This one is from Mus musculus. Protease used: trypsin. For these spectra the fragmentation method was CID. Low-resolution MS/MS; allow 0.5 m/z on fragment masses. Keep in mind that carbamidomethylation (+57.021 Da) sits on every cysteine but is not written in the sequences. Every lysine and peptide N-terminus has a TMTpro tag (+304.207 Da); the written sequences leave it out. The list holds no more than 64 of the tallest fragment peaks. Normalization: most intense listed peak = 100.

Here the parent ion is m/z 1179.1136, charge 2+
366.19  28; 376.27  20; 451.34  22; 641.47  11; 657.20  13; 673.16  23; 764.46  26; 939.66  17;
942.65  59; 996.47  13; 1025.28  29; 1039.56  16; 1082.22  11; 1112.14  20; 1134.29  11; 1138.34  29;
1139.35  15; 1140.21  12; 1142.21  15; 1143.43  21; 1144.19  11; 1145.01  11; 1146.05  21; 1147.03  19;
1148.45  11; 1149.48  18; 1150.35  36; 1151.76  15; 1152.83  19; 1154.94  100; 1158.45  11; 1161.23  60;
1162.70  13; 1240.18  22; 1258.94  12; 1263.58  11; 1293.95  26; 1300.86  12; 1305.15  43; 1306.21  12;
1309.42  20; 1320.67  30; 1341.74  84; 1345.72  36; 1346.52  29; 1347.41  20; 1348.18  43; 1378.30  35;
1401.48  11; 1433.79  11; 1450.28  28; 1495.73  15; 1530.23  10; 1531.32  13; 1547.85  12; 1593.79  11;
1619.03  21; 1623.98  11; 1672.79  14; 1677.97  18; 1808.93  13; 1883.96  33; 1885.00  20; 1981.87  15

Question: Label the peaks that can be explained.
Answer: {"y1": 451.34, "y4": 764.46, "y6": 1039.56, "y8": 1263.58, "y9": 1320.67, "y10": 1433.79, "y11": 1547.85, "y12": 1619.03, "y15": 1981.87, "b1": 376.27, "b12": 1593.79, "y15-H3PO4": 1883.96, "y15-H3PO4^2+": 942.65, "b4-H3PO4": 641.47, "b7-H3PO4": 939.66, "b8-H3PO4": 996.47, "b12-H3PO4": 1495.73, "b15-H3PO4": 1808.93}

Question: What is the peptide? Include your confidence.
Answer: APS(ph)VANIGSHCDLSLK
Chance of being right: 99%